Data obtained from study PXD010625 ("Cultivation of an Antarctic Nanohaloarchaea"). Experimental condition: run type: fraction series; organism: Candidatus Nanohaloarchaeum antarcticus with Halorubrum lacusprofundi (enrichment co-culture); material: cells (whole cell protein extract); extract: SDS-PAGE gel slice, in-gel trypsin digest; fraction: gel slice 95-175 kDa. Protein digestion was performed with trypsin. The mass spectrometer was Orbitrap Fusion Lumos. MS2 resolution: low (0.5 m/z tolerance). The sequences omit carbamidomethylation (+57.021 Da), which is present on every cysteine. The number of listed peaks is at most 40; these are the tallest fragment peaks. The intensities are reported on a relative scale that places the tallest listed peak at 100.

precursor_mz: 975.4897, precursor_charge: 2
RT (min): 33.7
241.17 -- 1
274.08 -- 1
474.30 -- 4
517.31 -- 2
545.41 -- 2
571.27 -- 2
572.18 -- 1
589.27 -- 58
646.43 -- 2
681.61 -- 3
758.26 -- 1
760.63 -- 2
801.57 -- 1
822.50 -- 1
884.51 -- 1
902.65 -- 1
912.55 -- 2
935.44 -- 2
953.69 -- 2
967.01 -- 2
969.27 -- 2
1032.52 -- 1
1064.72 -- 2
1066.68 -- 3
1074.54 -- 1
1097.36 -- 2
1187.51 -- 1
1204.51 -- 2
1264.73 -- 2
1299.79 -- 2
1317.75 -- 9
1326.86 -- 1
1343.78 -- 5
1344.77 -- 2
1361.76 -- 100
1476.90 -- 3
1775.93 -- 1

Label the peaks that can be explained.
822.50 y7, 1066.68 y9 +PF, 1264.73 y11 +PT, 1361.76 y12 +P, 681.61 y12 2+, 1476.90 y13 +D, 474.30 b4, 589.27 b5 +D, 884.51 b8 +PPT, 1775.93 b16, 571.27 b5-H2O, 953.69 a9

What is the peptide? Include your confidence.
TRTDDPPTPFNTTAFIR (prob. 0.99)

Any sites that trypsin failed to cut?
The chain stayed uncut after R2, which makes 1.

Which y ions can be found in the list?
y7, y9, y11, y12 and y13.

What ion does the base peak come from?
The peak at m/z 1361.76 comes from y12, that is, the last 12 residues (PPTPFNTTAFIR), charge 1+.

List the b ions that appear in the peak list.
b4, b5, b8 and b16.